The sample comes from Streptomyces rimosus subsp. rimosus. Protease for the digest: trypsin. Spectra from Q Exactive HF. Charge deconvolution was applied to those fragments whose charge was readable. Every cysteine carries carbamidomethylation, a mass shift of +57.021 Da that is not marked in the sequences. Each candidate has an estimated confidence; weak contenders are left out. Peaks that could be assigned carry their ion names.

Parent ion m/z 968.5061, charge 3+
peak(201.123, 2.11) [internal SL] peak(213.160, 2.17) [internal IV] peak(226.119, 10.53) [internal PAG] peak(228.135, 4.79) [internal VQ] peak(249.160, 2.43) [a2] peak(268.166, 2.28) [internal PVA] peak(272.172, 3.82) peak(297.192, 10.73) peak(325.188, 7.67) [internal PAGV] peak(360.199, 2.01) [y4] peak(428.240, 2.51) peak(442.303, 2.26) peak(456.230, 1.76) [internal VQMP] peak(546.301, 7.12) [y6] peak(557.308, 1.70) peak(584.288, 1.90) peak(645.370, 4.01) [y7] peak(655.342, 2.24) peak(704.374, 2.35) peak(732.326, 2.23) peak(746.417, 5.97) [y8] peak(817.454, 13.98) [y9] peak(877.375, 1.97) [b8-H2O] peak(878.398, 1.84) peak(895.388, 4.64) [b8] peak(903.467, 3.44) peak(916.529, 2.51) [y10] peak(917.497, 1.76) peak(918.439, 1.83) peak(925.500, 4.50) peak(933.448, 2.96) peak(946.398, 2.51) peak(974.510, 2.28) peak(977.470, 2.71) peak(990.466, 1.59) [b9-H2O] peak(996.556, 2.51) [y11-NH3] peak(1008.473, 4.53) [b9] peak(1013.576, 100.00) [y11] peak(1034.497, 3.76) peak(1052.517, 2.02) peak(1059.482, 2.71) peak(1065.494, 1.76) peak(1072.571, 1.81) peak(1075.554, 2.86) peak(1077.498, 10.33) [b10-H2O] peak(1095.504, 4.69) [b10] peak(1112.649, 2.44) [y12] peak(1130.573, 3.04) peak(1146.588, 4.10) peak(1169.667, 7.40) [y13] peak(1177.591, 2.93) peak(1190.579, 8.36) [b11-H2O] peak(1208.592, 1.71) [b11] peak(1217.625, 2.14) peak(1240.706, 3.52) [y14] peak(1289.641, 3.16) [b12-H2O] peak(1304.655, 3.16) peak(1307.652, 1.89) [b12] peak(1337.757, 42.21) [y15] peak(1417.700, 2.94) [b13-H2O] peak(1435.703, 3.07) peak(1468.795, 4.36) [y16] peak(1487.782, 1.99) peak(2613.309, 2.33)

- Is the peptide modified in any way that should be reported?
  Nope.

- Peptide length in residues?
  Length: 29 residues.

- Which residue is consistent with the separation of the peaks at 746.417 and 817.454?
  Gap: 71.037 | Match: alanine (A) | Residue mass: 71.037

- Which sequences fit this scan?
  YLDGMDSLLSIVQMPAGVPVATVSVGGAR
Est. probability: 99%

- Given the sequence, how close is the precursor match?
  Compared with the calculated m/z (968.5050), the error amounts to +1.1 ppm.

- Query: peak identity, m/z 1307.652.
  The peak at m/z 1307.652 is b12: the first 12 residues (YLDGMDSLLSIV), charge 1+.

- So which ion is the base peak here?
  It is y11 at m/z 1013.576: the last 11 residues (PVATVSVGGAR), charge 1+.